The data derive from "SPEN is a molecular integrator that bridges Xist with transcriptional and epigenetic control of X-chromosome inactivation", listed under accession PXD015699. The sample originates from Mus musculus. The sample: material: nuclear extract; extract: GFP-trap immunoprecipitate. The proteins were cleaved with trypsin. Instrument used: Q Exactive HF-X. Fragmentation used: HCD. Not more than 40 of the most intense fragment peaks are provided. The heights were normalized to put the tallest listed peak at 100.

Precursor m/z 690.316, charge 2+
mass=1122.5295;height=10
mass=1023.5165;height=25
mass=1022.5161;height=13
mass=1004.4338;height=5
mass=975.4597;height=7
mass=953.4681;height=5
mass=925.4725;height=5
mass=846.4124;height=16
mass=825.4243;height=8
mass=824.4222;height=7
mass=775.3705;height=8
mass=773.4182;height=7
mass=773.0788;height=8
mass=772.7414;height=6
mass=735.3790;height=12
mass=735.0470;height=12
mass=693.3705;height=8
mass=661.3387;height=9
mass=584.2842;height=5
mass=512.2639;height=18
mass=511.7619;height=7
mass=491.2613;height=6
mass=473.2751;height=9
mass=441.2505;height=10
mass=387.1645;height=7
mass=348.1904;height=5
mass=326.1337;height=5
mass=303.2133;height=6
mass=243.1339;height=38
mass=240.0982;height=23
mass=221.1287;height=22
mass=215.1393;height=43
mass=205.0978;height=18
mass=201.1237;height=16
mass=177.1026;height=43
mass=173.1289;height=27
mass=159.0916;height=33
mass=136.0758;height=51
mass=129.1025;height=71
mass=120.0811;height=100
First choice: EQFEANGYFFK
Confidence: 99%
Modifications: none; Chemical formula: C66H86N14O19; Monoisotopic mass: 1378.6194 Da; Bonds covered: 6 of 10; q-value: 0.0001; Protein match: Inactive histone-lysine N-methyltransferase 2E (Kmt2e, Q3UG20); Precursor neutral mass: 1378.617 Da; Order not fixed by the main ion series: E1-Q2, G7-Y8, F9-K11
Identified fragments: Imm-F 120.0811, y1-H2O 129.1025, Imm-Y 136.0758, b2-H2O 240.0982, b3-H2O 387.1645, y3 441.2505, y5 661.3387, y6 775.3705, y7 846.4124, y8 975.4597, y9 1122.5295